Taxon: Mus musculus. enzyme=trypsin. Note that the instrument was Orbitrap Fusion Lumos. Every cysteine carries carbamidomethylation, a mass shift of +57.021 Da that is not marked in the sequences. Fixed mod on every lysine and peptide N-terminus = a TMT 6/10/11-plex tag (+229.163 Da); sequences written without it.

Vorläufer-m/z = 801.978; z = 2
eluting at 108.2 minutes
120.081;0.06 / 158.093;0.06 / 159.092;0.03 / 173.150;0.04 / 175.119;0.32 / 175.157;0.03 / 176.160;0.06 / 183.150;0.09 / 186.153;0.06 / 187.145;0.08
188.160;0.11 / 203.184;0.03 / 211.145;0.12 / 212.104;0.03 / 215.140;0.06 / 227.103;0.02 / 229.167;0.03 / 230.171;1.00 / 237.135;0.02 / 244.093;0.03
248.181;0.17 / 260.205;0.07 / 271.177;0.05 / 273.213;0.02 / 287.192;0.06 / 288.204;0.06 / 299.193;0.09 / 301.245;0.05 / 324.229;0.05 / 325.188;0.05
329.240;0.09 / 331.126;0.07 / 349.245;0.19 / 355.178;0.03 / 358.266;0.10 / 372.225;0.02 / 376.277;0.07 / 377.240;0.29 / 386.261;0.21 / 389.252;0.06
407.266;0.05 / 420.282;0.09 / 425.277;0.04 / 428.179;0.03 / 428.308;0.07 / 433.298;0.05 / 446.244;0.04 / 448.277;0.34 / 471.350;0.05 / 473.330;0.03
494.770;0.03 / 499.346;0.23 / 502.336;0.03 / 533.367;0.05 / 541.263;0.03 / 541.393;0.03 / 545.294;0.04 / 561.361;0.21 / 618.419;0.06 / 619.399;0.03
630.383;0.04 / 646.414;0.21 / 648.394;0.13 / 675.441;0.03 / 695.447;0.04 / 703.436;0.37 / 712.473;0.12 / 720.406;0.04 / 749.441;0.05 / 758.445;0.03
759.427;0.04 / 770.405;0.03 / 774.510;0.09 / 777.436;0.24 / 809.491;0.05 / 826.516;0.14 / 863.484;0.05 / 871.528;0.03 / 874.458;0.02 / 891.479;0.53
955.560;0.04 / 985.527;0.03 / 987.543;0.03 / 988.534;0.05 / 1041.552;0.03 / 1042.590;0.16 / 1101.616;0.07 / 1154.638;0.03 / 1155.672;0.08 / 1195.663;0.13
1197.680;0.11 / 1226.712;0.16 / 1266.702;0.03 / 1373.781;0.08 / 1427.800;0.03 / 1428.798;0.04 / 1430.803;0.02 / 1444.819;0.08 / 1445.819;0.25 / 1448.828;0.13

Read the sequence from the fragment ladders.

The neutral mass calculated from the precursor m/z 801.978 and charge 2+ is 1601.941 Da.

Starting from water plus a proton (19.018), the y series reads from the C-terminus:
y1 175.119: +156.101 = R
y2 288.204: +113.085 = L/I
y3 389.252: +101.048 = T
y4 502.336: +113.084 = L/I
y6 712.473: +210.137 = a gap consistent with L/I + P
y7 826.516: +114.043 = N
y8 955.560: +129.044 = E
y9 1042.590: +87.030 = S
y10 1155.672: +113.082 = L/I
y11 1226.712: +71.040 = A
Delta mass, final y ion to intact peptide (MH+): 376.24 = F with the terminal +229.16

The b-ion series, read from the N-terminus, with a start of 1.007 (one proton):
b1 377.240: +376.233 = F with the terminal +229.16
b2 448.277: +71.037 = A
b3 561.361: +113.084 = L/I
b4 648.394: +87.033 = S
b5 777.436: +129.042 = E
b6 891.479: +114.043 = N
b7 988.534: +97.055 = P
b8 1101.616: +113.082 = L/I

Calculated mass 1601.934 Da; matched peptide FAISENPLITLR. The ladders do not distinguish L from I.

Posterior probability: 99%
Peaks accounted for: y1 +R = 175.119, y2 +L = 288.204, y3 +T = 389.252, y4 +I = 502.336, y6 +PL = 712.473, y7 +N = 826.516, y8 +E = 955.560, y9 +S = 1042.590, y10 +I = 1155.672, y11 +A = 1226.712, b1 +F = 377.240, b2 +A = 448.277, b3 +I = 561.361, b4 +S = 648.394, b5 +E = 777.436, b6 +N = 891.479, b7 +P = 988.534, b8 +L = 1101.616, y1-NH3 = 158.093, y2-NH3 = 271.177, y3-NH3 = 372.225, y6-NH3 = 695.447, y7-NH3 = 809.491, b4-H2O = 630.383, b5-H2O = 759.427, b6-NH3 = 874.458, b9-NH3 = 1197.680, a1 = 349.245, a2 = 420.282, a3 = 533.367, a5 = 749.441, a6 = 863.484, int. PL-CO = 183.150, int. IT-CO = 187.145, int. PL = 211.145, int. NP = 212.104, int. IT = 215.140, int. EN = 244.093, int. PLI = 324.229, int. NPL = 325.188, int. SEN = 331.126, int. PLIT = 425.277, int. SENP = 428.179, imm(F) = 120.081, tag ion = 230.171